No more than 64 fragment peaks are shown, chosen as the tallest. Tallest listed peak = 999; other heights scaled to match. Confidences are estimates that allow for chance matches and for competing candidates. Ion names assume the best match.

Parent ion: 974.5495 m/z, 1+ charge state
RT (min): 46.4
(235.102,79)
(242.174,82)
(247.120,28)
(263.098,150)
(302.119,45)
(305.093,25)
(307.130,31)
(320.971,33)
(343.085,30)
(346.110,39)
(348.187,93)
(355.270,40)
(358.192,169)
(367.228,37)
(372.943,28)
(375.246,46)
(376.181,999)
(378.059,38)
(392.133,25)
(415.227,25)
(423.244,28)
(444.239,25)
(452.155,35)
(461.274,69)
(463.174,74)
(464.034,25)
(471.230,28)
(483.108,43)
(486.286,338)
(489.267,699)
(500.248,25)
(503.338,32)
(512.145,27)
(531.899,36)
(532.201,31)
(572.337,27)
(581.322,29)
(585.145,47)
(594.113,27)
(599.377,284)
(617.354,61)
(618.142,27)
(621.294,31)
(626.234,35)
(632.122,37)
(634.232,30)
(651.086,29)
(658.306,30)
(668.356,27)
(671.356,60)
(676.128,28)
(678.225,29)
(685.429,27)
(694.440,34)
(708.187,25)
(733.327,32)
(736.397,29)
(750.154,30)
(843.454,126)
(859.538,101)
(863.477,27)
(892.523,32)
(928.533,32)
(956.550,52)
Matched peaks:
m/z 358.19: y3
m/z 486.29: y4
m/z 599.38: y5
m/z 859.54: y7
m/z 263.10: b2
m/z 376.18: b3
m/z 489.27: b4
m/z 617.35: b5
m/z 843.45: b7
m/z 694.44: y6-18
m/z 235.10: a2
m/z 348.19: a3
m/z 461.27: a4
m/z 956.55: p-18
m/z 355.27: internal LLK
Candidates, best first:
#1 DFLLKPEL (confident, 99%)
Mods: none
Molecular formula: C47H75N9O13
Calculated monoisotopic mass: 973.5484 Da
Intensity explained: 67%
Precursor neutral mass: 973.542 Da
Order not fixed by the main ion series: P6-E7

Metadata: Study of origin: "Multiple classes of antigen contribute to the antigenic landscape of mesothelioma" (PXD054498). Organism: Homo sapiens. Sample details: material: pleural effusion cells; clinical group: epithelioid malignant pleural mesothelioma; extract: HLA class I peptides (W6/32 immunoprecipitation). Keep in mind that nobody digested this sample with a protease before measuring it. Which instrument? Bruker Daltonics timsTOF series.